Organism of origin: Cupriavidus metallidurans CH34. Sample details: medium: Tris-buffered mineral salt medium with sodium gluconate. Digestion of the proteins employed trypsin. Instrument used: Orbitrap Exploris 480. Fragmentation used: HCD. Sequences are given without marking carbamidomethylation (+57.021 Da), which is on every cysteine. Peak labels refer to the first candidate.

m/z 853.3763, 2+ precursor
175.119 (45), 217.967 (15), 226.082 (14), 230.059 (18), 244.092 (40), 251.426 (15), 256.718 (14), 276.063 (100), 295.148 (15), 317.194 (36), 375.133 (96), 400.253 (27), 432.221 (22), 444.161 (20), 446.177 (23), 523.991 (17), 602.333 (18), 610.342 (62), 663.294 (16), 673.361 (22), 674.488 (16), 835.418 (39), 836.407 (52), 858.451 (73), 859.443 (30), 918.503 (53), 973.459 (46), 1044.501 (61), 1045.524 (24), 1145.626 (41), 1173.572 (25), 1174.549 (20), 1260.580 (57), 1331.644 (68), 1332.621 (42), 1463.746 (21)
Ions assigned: 175.119 y1 | 244.092 ADG internal | 276.063 b2 | 317.194 y3 | 375.133 b3 | 432.221 y4 | 446.177 b4 | 602.333 y6 | 673.361 y7 | 858.451 y9 | 973.459 y10 | 1044.501 y11 | 1173.572 y12 | 1260.580 y13 | 1331.644 y14
Possible identities:
  CDVASEADGQAAVDAAR (secure)
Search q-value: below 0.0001
From protein: Short-chain alcohol dehydrogenase/3-hydroxyacyl-CoA dehydrogenase (Rmet_0531, Q1LR09)
Organism: Cupriavidus metallidurans
Measured neutral mass: 1704.738 Da
Order not fixed by the main ion series: C1-D2, G9-Q10, A12-V13